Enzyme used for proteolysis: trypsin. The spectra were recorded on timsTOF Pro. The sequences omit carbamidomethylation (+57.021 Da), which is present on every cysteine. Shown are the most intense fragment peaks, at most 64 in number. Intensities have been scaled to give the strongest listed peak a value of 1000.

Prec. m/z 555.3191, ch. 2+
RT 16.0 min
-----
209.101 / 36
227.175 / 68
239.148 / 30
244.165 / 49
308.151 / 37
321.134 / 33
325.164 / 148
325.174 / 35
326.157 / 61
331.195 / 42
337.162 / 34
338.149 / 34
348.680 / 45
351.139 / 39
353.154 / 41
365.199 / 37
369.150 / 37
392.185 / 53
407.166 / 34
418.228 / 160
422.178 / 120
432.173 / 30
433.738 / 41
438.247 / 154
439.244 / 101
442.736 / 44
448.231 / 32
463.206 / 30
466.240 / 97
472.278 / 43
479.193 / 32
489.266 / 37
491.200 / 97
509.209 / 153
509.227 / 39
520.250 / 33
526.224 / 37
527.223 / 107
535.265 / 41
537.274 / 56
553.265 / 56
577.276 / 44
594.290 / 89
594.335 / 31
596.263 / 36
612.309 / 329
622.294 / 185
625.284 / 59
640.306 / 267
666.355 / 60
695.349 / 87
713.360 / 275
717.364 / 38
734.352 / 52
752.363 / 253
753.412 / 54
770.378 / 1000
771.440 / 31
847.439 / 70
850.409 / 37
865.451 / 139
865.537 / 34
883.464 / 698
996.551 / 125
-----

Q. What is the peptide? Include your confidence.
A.
  LLIGTGHSSPK (0.99)

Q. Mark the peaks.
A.
- y8, 770.378
- y9, 883.464
- y6, 612.309
- y7, 713.360
- y8-H2O, 752.363
- y4, 418.228
- y9-H2O, 865.451
- y10, 996.551
- y6-H2O, 594.290
- y7-H2O, 695.349
- b2, 227.175
- y5-H2O, 537.274
- y2, 244.165
- y3, 331.195
- int GTGH, 353.154
- b9²⁺, 433.738
- int GHSS, 369.150

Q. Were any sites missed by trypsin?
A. No.

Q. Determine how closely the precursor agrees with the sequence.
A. We calculate m/z 555.3193, so the error is -0.4 ppm.